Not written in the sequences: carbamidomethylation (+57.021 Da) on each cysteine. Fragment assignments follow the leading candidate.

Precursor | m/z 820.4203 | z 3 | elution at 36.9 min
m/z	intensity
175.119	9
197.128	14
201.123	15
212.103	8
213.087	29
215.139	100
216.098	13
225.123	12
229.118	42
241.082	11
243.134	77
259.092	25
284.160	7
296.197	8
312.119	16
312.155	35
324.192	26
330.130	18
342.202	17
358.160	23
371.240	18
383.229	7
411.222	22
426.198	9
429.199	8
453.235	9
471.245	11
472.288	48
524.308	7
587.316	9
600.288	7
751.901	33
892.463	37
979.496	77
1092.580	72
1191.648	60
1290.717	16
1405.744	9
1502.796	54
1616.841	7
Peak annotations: 175.119 (y1 +R), 371.240 (y3 +PV), 472.288 (y4 +T), 587.316 (y5 +D), 892.463 (y8 +APH), 979.496 (y9 +S), 1092.580 (y10 +L), 1191.648 (y11 +V), 1290.717 (y12 +V), 1405.744 (y13 +D), 1502.796 (y14 +P), 751.901 (y14++), 1616.841 (y15 +N), 243.134 (b2 +EI), 342.202 (b3 +V), 471.245 (b4 +E), 600.288 (b5 +E), 225.123 (b2-H2O), 324.192 (b3-H2O), 453.235 (b4-H2O), 215.139 (a2), 197.128 (internal PV), 201.123 (internal LS), 212.103 (internal NP), 213.087 (internal PD), 216.098 (internal TN), 229.118 (internal VE), 241.082 (internal EE-H2O), 259.092 (internal EE), 312.119 (internal EEA-H2O), 312.155 (internal PDV), 330.130 (internal EEA), 358.160 (internal VEE), 411.222 (internal PDVV), 426.198 (internal NPDV), 429.199 (internal VEEA), 524.308 (internal PDVVL)
Plausible peptides:
- EIVEEAATNPDVVLSAPHDTPVR (99%)
Molecular formula: C106H171N29O38
Error: +2.1 ppm
Explained intensity: 98%
Backbone bonds with an ion: 16 of 22
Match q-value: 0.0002
Protein: Probable glycine dehydrogenase (decarboxylating) subunit 2 (gcvPB, B5Y9D3)
Location: 443-465
Organism: Coprothermobacter proteolyticus
Neutral mass: 2458.239 Da

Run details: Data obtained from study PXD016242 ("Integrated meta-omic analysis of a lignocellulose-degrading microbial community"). Cells separated from substrate by centrifugation, bead-beating lysis, SDS-PAGE with each lane cut into 16 slices, in-gel trypsin digestion, C18 desalting; nanoLC-MS/MS on Q Exactive, 90 min gradient, data-dependent top-10, label-free quantification. Experimental condition: organism: SEM1b microbial consortium (Ruminiclostridium thermocellum, Coprothermobacter proteolyticus, Methanothermobacter thermautotrophicus and others); material: cells from culture; medium: spruce cellulose medium; time: 23 h. Digest: trypsin. Precursors were fragmented using HCD; instrument: Q Exactive.